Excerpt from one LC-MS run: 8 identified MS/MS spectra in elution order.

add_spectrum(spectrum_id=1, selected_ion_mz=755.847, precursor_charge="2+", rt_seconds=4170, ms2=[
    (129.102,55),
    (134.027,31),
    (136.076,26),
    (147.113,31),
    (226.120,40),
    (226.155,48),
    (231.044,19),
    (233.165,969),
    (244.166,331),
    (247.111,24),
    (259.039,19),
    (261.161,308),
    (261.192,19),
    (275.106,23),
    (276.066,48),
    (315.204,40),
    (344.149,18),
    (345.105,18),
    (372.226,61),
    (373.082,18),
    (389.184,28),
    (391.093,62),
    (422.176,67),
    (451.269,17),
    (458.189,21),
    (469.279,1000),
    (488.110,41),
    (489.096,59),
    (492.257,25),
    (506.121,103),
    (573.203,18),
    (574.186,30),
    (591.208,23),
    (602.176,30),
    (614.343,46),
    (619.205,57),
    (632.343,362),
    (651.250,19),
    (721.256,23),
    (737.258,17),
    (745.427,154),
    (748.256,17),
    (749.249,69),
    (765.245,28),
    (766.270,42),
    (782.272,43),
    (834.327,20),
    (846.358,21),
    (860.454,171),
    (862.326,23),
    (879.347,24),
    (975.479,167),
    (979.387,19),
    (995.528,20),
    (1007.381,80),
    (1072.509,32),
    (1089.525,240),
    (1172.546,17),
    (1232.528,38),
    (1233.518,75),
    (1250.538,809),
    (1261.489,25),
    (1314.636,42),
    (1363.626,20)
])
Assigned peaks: y1 147.113, y2 244.166, y3 315.204, y4 372.226, y5 469.279, y6 632.343, y7 745.427, y8 860.454, y9 975.479, y10 1089.525, y11 1250.538, y12 1363.626, b2 261.161, b3 422.176, b5 651.250, b6 766.270, y1-H2O 129.102, y2-H2O 226.155, y11-H2O 1232.528, y11-NH3 1233.518, b6-NH3 749.249, b7-NH3 862.326, a2 233.165, int. PGA 226.120, int. IC[+58.0055]-CO 247.111, int. IC[+58.0055] 275.106, int. C[+58.0055]N 276.066, int. DDI 344.149, int. NDD 345.105, int. YPGA 389.184, int. C[+58.0055]ND 391.093, int. NDDI 458.189, int. C[+58.0055]NDD 506.121, immonium Y 136.076
Candidates, best first:
1. FIC[+58.0055]NDDIYPGAPK (prob. 0.90)
From protein: Cation-independent mannose-6-phosphate receptor (Igf2r, Q07113)

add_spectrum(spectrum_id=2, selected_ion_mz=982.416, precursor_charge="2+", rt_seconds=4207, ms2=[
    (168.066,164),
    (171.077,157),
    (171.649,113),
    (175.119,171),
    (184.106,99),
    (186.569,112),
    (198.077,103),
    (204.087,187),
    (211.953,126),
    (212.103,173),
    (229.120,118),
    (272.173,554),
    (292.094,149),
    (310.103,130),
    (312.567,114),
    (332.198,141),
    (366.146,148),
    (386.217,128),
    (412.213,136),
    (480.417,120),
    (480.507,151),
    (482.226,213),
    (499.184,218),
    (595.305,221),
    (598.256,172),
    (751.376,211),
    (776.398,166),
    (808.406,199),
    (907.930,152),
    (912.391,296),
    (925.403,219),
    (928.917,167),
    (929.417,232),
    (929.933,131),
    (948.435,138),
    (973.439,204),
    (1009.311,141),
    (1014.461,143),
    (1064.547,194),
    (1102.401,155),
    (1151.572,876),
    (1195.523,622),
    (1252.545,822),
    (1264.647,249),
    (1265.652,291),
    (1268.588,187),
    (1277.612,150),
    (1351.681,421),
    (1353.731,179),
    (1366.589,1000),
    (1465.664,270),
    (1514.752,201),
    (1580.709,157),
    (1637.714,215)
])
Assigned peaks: y1 175.119, y2 272.173, y3 386.217, y6 751.376, y7 912.391, y9 1195.523, y10 1252.545, y11 1366.589, y12 1465.664, y13 1580.709, y14 1637.714, y16++ 925.403, b2 212.103, b5 499.184, b6 598.256, b3-NH3 310.103, b4-H2O 366.146, a2 184.106
Candidates, best first:
1. NPDGDVNGPWC[+58.0055]YTTNPR (prob. 0.90)
From protein: Plasminogen (Plg, P20918)

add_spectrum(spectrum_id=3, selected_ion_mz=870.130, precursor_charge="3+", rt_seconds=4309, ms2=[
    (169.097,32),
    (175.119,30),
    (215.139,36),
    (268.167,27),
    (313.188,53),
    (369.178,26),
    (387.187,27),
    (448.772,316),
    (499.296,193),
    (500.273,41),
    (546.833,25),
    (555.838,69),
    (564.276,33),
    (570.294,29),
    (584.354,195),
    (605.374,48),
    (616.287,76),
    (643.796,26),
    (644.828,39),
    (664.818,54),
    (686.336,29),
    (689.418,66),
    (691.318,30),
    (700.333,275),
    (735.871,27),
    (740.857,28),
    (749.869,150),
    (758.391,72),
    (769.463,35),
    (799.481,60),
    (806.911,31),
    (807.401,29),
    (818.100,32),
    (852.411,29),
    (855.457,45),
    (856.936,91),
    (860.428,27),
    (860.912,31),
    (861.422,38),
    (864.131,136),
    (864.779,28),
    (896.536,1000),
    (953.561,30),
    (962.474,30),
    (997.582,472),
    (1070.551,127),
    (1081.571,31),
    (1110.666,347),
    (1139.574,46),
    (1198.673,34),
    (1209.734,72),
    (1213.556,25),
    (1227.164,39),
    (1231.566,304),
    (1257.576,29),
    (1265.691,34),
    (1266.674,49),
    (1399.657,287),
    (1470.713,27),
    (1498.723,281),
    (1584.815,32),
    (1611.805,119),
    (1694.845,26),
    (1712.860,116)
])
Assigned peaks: y1 175.119, y5 584.354, y7 799.481, y8 896.536, y8++ 448.772, y9 997.582, y9++ 499.296, y10 1110.666, y10++ 555.838, y11 1209.734, y11++ 605.374, y13++ 689.418, y22+++ 818.100, b4 387.187, b5 500.273, b7 769.463, b10 1070.551, b11 1231.566, b11++ 616.287, b12++ 664.818, b13 1399.657, b13++ 700.333, b14 1498.723, b14++ 749.869, b15 1611.805, b16 1712.860, b16++ 856.936, y10-H2O++ 546.833, b4-H2O 369.178, b11-H2O 1213.556, b14-H2O++ 740.857, b16-H2O 1694.845, a14 1470.713, parent-H2O+++ 864.131, int. PA 169.097, int. IT 215.139, int. PAV 268.167, int. PSK 313.188
Candidates, best first:
1. GVTEILRDGEC[+58.0055]PAVITPSKPLAQR (prob. 0.90)
From protein: Choline transporter-like protein 2 (Slc44a2, Q8BY89)

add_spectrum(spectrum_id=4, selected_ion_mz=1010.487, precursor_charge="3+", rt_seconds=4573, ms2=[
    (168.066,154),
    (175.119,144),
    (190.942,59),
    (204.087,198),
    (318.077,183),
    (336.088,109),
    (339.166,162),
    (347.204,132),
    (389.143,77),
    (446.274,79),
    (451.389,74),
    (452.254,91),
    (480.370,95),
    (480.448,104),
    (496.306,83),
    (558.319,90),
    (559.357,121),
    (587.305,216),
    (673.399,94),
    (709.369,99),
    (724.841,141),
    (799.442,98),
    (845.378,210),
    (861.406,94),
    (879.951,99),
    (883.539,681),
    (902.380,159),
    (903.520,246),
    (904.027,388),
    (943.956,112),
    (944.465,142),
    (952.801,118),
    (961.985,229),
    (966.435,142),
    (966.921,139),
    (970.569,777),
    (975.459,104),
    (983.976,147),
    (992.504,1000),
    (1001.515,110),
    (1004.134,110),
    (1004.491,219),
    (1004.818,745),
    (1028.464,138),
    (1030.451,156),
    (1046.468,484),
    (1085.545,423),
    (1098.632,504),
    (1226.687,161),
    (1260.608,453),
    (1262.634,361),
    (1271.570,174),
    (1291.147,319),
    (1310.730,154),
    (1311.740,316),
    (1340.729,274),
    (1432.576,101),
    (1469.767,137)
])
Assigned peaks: y1 175.119, y3 347.204, y4 446.274, y5 559.357, y6 673.399, y8 883.539, y9 970.569, y10 1098.632, y11 1226.687, y12 1340.729, y13 1469.767, y14++ 799.442, y15++ 879.951, y18++ 992.504, y19++ 1085.545, y22++ 1262.634, y23++ 1291.147, b3 336.088, b9 1046.468, b12 1271.570, b13 1432.576, b15++ 845.378, b16++ 902.380, b17++ 966.435, b18++ 1030.451, y18-NH3++ 983.976, b3-H2O 318.077, b9-H2O 1028.464, parent-H2O+++ 1004.491, parent-NH3+++ 1004.818, b17++ iso1 966.921
Candidates, best first:
1. SSC[+58.0055]LGPEKWPGAC[+58.0055]KENQQSPINIVTAR (prob. 0.90)

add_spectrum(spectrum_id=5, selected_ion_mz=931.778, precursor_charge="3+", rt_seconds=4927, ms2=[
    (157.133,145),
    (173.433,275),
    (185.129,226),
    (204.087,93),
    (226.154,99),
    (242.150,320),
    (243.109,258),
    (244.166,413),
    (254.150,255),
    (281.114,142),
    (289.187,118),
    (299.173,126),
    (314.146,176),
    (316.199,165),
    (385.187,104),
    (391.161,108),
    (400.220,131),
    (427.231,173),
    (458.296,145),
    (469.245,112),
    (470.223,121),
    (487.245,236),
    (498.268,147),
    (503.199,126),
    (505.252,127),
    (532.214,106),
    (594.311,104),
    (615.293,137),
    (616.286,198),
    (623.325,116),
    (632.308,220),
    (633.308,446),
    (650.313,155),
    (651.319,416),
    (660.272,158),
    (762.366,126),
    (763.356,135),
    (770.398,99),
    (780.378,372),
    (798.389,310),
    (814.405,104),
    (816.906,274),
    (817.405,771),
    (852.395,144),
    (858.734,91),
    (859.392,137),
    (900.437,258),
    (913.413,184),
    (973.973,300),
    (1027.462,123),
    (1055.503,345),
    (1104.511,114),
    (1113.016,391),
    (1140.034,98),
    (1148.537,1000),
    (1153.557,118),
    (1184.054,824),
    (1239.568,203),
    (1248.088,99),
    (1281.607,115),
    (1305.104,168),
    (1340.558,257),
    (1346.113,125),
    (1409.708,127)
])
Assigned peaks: y2 244.166, y4 458.296, y9 1153.557, y10 1281.607, y11 1409.708, y13++ 814.405, y15++ 900.437, y16++ 973.973, y17++ 1055.503, y18++ 1113.016, y19++ 1148.537, y20++ 1184.054, y21++ 1248.088, y22++ 1305.104, b2 185.129, b3 299.173, b4 427.231, b5 498.268, y2-H2O 226.154, y10-H2O++ 632.308, y18-NH3++ 1104.511, y21-NH3++ 1239.568, a2 157.133, int. NQ 243.109, int. ANQ 314.146, int. ANQA 385.187, int. FGDA 391.161
Candidates, best first:
1. LANQAADYFGDAFKQC[+58.0055]QYKDTLPK (prob. 0.90)
From protein: Programmed cell death 6-interacting protein (Pdcd6ip, Q9WU78)

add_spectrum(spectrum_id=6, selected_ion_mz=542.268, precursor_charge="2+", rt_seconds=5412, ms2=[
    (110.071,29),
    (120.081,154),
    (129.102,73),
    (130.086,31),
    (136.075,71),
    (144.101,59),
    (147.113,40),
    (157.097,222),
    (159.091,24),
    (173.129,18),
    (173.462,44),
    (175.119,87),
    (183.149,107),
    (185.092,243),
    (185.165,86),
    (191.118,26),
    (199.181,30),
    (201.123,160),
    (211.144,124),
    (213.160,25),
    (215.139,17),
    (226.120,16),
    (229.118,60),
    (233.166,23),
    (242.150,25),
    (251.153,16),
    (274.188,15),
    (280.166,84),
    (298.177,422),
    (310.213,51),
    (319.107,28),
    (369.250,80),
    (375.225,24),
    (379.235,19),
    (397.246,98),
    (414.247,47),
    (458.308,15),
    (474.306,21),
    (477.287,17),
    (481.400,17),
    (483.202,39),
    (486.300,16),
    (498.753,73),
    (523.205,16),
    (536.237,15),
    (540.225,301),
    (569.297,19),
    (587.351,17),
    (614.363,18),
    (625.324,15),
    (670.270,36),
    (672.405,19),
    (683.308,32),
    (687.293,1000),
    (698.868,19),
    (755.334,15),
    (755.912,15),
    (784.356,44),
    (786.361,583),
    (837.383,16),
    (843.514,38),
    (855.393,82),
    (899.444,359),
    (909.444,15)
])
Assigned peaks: y1 175.119, y3 483.202, y4 540.225, y5 687.293, y6 786.361, y7 899.444, y8++ 498.753, b2 185.092, b3 298.177, b4 397.246, y2-NH3 319.107, y5-NH3 670.270, b3-H2O 280.166, b4-H2O 379.235, a2 157.097, a4 369.250, int. PL-CO 183.149, int. LV-CO 185.165, int. PL 211.144, int. LV 213.160, int. PLV 310.213, immonium F 120.081
Candidates, best first:
1. SPLVFGFC[+58.0055]R (prob. 0.90)
From protein: Histidine-rich glycoprotein (Hrg, Q9ESB3)

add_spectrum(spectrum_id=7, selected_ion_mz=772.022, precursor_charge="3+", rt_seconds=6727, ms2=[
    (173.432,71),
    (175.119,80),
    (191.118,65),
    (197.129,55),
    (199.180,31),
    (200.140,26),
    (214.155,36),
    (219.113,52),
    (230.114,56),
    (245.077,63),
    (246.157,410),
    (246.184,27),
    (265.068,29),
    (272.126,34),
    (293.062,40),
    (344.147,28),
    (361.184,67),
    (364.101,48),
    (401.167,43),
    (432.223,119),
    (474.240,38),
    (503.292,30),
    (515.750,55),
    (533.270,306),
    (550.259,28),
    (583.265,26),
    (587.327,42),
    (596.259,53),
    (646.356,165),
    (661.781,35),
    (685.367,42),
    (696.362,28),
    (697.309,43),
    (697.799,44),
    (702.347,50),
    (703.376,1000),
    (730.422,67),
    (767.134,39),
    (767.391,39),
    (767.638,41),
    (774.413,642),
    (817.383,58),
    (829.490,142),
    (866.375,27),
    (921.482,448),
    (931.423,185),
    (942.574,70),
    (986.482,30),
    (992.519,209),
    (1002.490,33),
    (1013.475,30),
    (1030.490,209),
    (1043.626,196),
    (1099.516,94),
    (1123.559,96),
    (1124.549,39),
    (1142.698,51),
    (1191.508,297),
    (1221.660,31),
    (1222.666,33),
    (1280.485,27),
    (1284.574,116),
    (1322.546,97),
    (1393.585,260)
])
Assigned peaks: y1 175.119, y2 246.157, y3 361.184, y4 432.223, y5 533.270, y6 646.356, y7 703.376, y8 774.413, y9 921.482, y10 992.519, y11 1123.559, y12 1284.574, b4 474.240, b5 587.327, b6 702.347, b7 817.383, b8 931.423, b9 1030.490, b9++ 515.750, b10 1191.508, b10++ 596.259, b11 1322.546, b11++ 661.781, b12 1393.585, y7-H2O 685.367, b9-NH3 1013.475, a9 1002.490, int. AF-CO 191.118, int. AF 219.113, int. C[+58.0055]M-CO 265.068, int. C[+58.0055]M 293.062, int. LDD 344.147, int. C[+58.0055]MA 364.101, y11 iso1 1124.549
Candidates, best first:
1. KIC[+58.0055]ALDDNVC[+58.0055]MAFAGLTADAR (prob. 0.90)
From protein: Proteasome subunit alpha type-7 (Psma7, Q9Z2U0)
Probable co-eluting peptide: GVDEVTIVNILTNR (2+, m/z 771.93): b3 272.126, b4 401.167, y4 503.292, y6 730.422, y7 829.490, y8 942.574, y9 1043.626, y10 1142.698

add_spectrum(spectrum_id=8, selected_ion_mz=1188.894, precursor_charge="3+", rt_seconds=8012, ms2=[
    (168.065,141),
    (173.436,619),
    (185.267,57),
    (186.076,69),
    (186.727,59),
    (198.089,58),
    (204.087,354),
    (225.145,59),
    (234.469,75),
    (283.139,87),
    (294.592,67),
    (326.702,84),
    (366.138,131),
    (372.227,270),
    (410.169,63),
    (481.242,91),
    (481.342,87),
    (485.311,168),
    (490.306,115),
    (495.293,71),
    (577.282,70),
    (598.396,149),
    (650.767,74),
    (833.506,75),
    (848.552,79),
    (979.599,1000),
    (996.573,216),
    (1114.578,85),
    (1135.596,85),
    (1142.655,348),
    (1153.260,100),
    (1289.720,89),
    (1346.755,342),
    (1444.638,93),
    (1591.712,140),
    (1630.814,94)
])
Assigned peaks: y4 372.227, y5 485.311, y6 598.396, y10 979.599, y10++ 490.306, y11 1142.655, y12 1289.720, y13 1346.755, b13 1444.638, b14 1591.712, int. PGQ 283.139, int. FFD 410.169, int. PGQVL 495.293
Candidates, best first:
1. LYDVC[+58.0055]PHVSDSGLFFDDSYGFYPGQVLIGPAK (prob. 0.90)
From protein: (E3-independent) E2 ubiquitin-conjugating enzyme UBE2O (Ube2o, Q6ZPJ3)

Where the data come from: Source organism: Mus musculus. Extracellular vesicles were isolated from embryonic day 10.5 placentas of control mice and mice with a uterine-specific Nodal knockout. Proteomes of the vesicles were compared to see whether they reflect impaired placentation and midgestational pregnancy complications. Proteolysis: trypsin. Recorded on Orbitrap Fusion.